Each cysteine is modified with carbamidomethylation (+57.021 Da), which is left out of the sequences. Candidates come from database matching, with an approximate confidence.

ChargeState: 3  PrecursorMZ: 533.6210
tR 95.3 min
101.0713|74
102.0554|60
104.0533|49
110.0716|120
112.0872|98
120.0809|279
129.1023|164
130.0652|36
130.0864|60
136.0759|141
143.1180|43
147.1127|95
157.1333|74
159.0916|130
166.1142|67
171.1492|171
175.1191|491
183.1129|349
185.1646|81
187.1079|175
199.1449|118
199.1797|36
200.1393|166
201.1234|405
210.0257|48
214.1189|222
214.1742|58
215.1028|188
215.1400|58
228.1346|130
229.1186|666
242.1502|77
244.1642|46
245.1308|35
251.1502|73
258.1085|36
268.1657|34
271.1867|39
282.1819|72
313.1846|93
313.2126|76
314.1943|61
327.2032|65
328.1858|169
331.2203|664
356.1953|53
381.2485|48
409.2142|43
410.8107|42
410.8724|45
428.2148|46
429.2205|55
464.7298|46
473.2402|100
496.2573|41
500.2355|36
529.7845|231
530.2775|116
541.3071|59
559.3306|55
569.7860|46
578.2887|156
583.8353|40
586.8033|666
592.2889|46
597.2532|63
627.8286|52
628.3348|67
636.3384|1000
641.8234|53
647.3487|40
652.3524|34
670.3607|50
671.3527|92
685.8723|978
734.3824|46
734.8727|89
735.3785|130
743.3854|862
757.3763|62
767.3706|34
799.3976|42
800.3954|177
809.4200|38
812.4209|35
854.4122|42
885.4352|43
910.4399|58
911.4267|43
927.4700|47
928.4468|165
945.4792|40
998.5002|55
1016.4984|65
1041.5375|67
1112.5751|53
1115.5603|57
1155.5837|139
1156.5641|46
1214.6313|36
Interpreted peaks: 636.3384: y10++, 685.8723: y11++, 743.3854: y12++, 229.1186: b2, 586.8033: y9++, 331.2203: y2, 175.1191: y1, 201.1234: a2, 529.7845: y8++, 214.1189: internal VN, 215.1028: internal DV, 800.3954: y6-NH3, 187.1079: internal DV-CO, 171.1492: internal VV-CO, 328.1858: b3, 200.1393: internal NL-CO, 928.4468: y7-NH3, 578.2887: y9-NH3++, 1155.5837: y9-NH3, 735.3785: y12-NH3++ 13C, 228.1346: internal NL, 199.1449: internal VV, 473.2402: y7++, 112.0872: immonium R-NH3, 313.1846: internal VVN, 671.3527: y5-NH3, 734.8727: y12-NH3++, 242.1502: internal LQ, 101.0713: immonium Q, 166.1142: y2++, 1041.5375: y8-NH3, 628.3348: y10-NH3++ 13C, 327.2032: internal VNL, 314.1943: y2-NH3, 102.0554: immonium E, 429.2205: y3-NH3, 559.3306: y4, 356.1953: internal NLQ, 627.8286: y10-NH3++, 670.3607: y5-H2O, 927.4700: y7-H2O, 734.3824: y12-H2O++, 428.2148: internal DVVN, 464.7298: y7-NH3++, 409.2142: y6++, 799.3976: y6-H2O, 945.4792: y7, 500.2355: internal LQEE, 258.1085: internal QE
First choice: LDVVNLQEELDRR
Est. probability: 0.99
Alternatives: none found
Modified residues: none | Chemical formula: C67H115N21O24 | Error: -0.8 ppm | Share of listed intensity explained: 73% | Cleavages seen: 10 of 12 | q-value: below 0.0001 | Precursor neutral mass: 1597.841 Da | Order not shown by the fragments: L10-D11

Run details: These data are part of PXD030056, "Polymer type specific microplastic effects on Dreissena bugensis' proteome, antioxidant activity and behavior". The sample derives from Dreissena rostriformis bugensis. Sample details: material: digestive gland. The protein sample was treated with trypsin for digestion. The instrument used was Q Exactive HF-X.